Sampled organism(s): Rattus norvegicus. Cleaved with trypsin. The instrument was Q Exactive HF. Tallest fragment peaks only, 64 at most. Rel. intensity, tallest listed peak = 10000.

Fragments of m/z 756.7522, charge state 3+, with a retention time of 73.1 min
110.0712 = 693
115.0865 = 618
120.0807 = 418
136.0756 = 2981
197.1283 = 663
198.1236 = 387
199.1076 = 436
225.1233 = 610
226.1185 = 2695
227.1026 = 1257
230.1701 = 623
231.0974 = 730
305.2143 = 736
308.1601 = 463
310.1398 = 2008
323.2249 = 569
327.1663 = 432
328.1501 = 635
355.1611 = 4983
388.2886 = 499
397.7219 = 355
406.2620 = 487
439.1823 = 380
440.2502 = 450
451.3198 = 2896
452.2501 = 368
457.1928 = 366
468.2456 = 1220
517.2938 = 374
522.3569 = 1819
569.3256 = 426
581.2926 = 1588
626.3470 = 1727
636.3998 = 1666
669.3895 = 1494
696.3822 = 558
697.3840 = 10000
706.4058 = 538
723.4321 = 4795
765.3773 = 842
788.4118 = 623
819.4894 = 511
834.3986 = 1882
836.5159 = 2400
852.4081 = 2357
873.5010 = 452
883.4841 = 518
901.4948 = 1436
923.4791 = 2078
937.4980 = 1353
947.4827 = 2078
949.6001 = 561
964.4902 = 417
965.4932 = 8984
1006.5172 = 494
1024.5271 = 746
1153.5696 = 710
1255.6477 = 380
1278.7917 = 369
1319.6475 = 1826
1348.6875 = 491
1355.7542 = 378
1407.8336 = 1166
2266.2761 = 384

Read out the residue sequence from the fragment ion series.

Precursor (3+) at m/z 756.7522: neutral mass 2267.235 Da.

We read the y series from the C-terminus, starting from water plus a proton (19.018):
y1 451.3198: +432.3020 = K(+304.21)
y2 522.3569: +71.0371 = A
y3 636.3998: +114.0429 = N
y4 723.4321: +87.0323 = S
y5 836.5159: +113.0838 = L/I
y6 949.6001: +113.0842 = L/I
The last y ion falls 1318.64 short of MH+, which corresponds to residues not identified by this step

b ions: N-terminus first, starting mass one proton (1.007):
b1 452.2501: +451.2428 = M(+15.99) with the terminal +304.21
b2 581.2926: +129.0425 = E
b4 765.3773: +184.0847 = a gap that may be P + S (this step gives no order)
b5 852.4081: +87.0308 = S
b6 965.4932: +113.0851 = L/I
b ion 1319.6475: +354.1543 = residues not identified by this step

Reading, N- to C-terminus: (tmtpro)-M(ox)E{184.0847}SL{354.1543}LLSNAK(tmtpro) (unresolved stretches are given as masses). L is written for L/I.

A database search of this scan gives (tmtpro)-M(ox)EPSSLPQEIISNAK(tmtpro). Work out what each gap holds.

- PS: calculated 184.085, observed 184.0847
- PQE: calculated 354.154, observed 354.1543
Whole peptide: calculated 2267.233 Da, measured 2267.235.

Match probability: 0.99
Identified fragments: {"internal-PQ-CO": 198.1236, "internal-EP-CO": 199.1076, "internal-PQ": 226.1185, "internal-EP": 227.1026, "intact tag": 305.2143, "internal-PQE": 355.1611, "y(1)": 451.3198, "b(1)": 452.2501, "internal-LPQE": 468.2456, "b(2)-CH4SO": 517.2938, "y(2)": 522.3569, "b(2)": 581.2926, "y(3)": 636.3998, "y(4)-NH3": 706.4058, "y(4)": 723.4321, "b(4)": 765.3773, "b(5)-CH4SO": 788.4118, "y(5)-NH3": 819.4894, "b(5)-H2O": 834.3986, "y(5)": 836.5159, "b(5)": 852.4081, "b(6)-CH4SO": 901.4948, "a(6)": 937.4980, "b(6)-H2O": 947.4827, "y(6)": 949.6001, "b(6)": 965.4932, "b(9)-CH4SO": 1255.6477, "b(9)": 1319.6475}